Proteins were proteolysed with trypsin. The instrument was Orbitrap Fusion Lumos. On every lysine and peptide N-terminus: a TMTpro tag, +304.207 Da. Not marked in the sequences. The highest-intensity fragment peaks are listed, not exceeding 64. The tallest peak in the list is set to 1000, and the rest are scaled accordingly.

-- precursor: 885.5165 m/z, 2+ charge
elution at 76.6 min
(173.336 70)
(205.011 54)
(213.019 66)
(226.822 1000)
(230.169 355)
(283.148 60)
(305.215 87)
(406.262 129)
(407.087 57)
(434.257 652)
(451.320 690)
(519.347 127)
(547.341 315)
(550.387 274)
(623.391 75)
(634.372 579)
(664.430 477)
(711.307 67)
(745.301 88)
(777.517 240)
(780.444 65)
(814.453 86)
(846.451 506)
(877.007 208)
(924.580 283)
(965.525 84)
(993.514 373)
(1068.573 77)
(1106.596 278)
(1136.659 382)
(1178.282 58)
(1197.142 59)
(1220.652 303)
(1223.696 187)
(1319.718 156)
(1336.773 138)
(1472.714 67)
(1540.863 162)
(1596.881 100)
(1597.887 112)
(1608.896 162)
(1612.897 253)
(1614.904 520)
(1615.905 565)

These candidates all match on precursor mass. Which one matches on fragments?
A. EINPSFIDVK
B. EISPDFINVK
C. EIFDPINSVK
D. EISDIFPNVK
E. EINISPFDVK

The answer is B. The matched b and y ions number 8 for A, 16 for B, 8 for C, 12 for D and 8 for E.

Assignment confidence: 0.99
Peak assignments: y1 451.32, b1 434.26, b3 634.37, b5 846.45, y3 664.43, y7 1136.66, b6 993.51, b2 547.34, b8 1220.65, y5 924.58, b7 1106.60, y2 550.39, y4 777.52, precursor-NH3²⁺ 877.01, y8 1223.70, b9 1319.72, y9 1336.77, a1 406.26, a2 519.35, intact tag 305.22, a6 965.53